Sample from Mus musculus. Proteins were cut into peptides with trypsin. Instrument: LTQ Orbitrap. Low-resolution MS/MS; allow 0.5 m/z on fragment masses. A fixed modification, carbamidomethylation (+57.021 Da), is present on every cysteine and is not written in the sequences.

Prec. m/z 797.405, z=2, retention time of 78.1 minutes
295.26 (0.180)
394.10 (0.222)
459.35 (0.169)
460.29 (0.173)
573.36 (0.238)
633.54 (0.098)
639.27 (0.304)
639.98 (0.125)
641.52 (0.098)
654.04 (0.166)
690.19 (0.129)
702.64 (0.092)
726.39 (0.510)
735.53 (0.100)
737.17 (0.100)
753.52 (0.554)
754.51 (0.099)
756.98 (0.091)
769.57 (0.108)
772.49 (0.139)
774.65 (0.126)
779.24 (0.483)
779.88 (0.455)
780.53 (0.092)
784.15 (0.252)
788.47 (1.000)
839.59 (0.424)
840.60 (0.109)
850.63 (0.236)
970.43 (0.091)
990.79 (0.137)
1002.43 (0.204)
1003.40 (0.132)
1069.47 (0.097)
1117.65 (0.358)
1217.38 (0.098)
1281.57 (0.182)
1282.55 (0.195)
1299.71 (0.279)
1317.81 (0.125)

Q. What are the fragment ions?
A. {"y3": 295.26, "y4": 394.10, "b4-H2O": 459.35, "y6": 639.27, "y7": 726.39, "p-H2O²⁺": 788.47, "y8": 839.59, "y8 iso1": 840.60, "b7-H2O": 850.63, "y9": 1002.43, "y9 iso1": 1003.40, "b9": 1069.47, "y10": 1117.65, "b11-H2O": 1281.57, "b11-NH3": 1282.55, "b11": 1299.71, "y12": 1317.81}

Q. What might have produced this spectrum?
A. LYTVDYLSNMVGGR(+6.02)
Certainty: 99%

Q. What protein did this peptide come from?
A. Bleomycin hydrolase (Blmh, Q8R016), residues 283 to 296.

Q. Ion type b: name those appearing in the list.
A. b9 and b11.

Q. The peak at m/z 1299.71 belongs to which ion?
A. Ion b11 is the peak at m/z 1299.71: the first 11 residues (LYTVDYLSNMV), charge 1+.